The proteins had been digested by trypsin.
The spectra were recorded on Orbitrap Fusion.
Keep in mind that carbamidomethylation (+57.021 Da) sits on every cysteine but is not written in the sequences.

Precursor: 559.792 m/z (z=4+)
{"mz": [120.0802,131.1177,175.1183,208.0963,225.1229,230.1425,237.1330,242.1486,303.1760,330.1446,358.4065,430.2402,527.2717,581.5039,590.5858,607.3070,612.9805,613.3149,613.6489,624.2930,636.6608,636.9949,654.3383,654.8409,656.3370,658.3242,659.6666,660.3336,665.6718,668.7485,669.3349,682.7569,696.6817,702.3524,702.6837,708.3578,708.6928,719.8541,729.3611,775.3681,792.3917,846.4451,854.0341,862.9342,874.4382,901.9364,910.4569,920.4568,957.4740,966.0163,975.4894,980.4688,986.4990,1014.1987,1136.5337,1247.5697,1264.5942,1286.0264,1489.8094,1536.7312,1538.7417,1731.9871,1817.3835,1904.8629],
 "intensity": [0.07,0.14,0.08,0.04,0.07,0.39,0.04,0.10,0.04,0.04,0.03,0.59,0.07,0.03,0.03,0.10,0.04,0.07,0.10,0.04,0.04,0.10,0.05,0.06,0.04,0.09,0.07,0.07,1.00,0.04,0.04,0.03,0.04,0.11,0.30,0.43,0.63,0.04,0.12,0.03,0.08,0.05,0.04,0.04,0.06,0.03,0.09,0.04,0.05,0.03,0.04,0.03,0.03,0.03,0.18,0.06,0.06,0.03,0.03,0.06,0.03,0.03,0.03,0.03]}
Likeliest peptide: IQSAPRFESVFDLATDRQR
How sure: confident
PTMs: none | Elemental formula: C97H154N30O31 | Calculated mass: 2235.1396 Da | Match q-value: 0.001 | Measured neutral mass: 2235.139 Da | Residues the ladder does not order: P5-R6, F7-E8, S9-D12, L13-D16
Ions assigned: 175.1183 y1; 303.1760 y2; 230.1425 y3^2; 430.2402 y7^2; 654.3383 y11^2; 792.3917 y13^2; 612.9805 y15^3; 636.6608 y16^3; 665.6718 y17^3; 708.3578 y18^3; 242.1486 b2; 658.3242 y5-NH3; 729.3611 y6-NH3; 957.4740 y8-NH3; 910.4569 y15-NH3^2; 225.1229 b2-NH3; 120.0802 F immonium; 613.3149 y15^3 M+1; 613.6489 y15^3 M+2; 654.8409 y11^2 M+1; 708.6928 y18^3 M+1